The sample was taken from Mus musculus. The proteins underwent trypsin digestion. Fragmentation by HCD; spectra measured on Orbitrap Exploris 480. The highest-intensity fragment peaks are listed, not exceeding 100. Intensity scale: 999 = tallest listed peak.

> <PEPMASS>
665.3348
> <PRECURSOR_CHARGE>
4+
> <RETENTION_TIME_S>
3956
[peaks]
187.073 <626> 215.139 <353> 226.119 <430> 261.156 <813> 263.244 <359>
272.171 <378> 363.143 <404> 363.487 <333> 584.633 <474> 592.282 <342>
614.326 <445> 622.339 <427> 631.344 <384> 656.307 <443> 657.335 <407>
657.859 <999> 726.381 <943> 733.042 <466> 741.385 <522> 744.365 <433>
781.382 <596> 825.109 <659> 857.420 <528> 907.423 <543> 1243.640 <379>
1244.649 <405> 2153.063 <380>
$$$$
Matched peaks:
- 261.16: y2 +NK
- 631.34: y5 +QEL
- 1243.64: y10
- 622.34: y10++
- 657.86: y11++ +A
- 726.38: y12++ +H
- 584.63: y15+++ +TAQ
- 744.37: y19+++
- 187.07: b2 +AD
- 907.42: b8
- 614.33: y5-NH3
- 741.39: y6-H2O
- 1244.65: y10 M+1
Putative peptide: ADLQNHLDTAQHALQDKQQELNK
Estimated confidence: high, 90%
Monoisotopic mass: 2657.3158 Da; Precursor mass error: -2.1 ppm; Explained intensity: 55%; Backbone bonds with an ion: 8 of 22; From protein: Early endosome antigen 1 (Eea1, Q8BL66); Species: Mus musculus; Order not shown by the fragments: A1-D2, L3-Q4, N5-D8, T9-Q11, L14-Q18, Q19-L21, N22-K23